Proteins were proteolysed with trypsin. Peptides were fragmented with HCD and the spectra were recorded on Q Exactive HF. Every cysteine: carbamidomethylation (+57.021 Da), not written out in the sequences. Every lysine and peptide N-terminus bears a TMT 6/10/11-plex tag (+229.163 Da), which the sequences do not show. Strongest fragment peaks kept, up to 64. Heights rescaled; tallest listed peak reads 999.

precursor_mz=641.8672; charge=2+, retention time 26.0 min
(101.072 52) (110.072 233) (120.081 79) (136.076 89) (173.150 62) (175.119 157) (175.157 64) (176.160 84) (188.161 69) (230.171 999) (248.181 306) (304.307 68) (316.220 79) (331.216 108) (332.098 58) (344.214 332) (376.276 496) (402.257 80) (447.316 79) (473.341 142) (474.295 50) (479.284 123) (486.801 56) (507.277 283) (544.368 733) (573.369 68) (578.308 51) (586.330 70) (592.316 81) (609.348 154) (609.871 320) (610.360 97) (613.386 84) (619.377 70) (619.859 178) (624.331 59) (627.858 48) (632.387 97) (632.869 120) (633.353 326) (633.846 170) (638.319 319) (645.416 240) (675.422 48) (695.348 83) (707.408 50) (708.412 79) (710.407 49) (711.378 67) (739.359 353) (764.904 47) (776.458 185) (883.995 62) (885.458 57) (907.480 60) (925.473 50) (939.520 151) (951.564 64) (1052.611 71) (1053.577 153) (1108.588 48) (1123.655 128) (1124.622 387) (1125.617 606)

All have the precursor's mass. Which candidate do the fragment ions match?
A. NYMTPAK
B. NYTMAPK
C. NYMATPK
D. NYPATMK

Result: A, NYMTPAK.

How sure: 99%
Annotated peaks: 136.076 (Y immonium), 230.171 (tag ion), 316.220 (a1), 344.214 (b1), 376.276 (y1), 447.316 (y2), 479.284 (a2), 507.277 (b2), 544.368 (y3), 632.869 (precursor-H2O++), 633.353 (precursor-NH3++), 638.319 (b3), 645.416 (y4), 739.359 (b4), 776.458 (y5), 939.520 (y6)